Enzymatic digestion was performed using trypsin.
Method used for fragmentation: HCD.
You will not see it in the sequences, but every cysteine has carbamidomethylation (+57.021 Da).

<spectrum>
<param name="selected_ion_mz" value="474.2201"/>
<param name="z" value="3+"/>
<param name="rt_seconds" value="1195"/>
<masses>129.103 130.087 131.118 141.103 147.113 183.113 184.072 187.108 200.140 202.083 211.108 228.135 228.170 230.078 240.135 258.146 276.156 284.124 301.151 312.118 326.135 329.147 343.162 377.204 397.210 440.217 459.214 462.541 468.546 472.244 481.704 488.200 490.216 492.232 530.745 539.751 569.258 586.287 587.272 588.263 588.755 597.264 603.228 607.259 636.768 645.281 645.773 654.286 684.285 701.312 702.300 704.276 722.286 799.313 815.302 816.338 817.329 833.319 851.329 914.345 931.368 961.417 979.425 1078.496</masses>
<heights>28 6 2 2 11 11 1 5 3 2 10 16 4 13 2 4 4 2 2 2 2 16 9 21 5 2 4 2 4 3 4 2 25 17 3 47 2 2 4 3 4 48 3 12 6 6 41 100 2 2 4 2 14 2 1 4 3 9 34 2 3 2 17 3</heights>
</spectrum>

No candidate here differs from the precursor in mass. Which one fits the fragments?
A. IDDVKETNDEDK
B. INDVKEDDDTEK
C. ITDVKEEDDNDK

Choice B (INDVKEDDDTEK).

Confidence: almost certain, 99%
Peak identities: y1 (147.113), y2 (276.156), y3 (377.204), y4 (492.232), y5 (607.259), y6 (722.286), y7 (851.329), y8 (979.425), y8²⁺ (490.216), y9 (1078.496), y9²⁺ (539.751), y10²⁺ (597.264), y11²⁺ (654.286), b2 (228.135), b3 (343.162), y1-H2O (129.103), y1-NH3 (130.087), y2-H2O (258.146), y6-H2O (704.276), y7-H2O (833.319), y8-H2O (961.417), y8-NH3²⁺ (481.704), y9-H2O²⁺ (530.745), y10-H2O²⁺ (588.263), y10-NH3²⁺ (588.755), y11-H2O²⁺ (645.281), y11-NH3²⁺ (645.773), b2-NH3 (211.108), b3-NH3 (326.135), a2 (200.140), precursor-NH3³⁺ (468.546), internal ND-CO (202.083), internal VK (228.170), internal ND (230.078), internal NDV (329.147), internal DVKE (472.244), internal KEDD (488.200)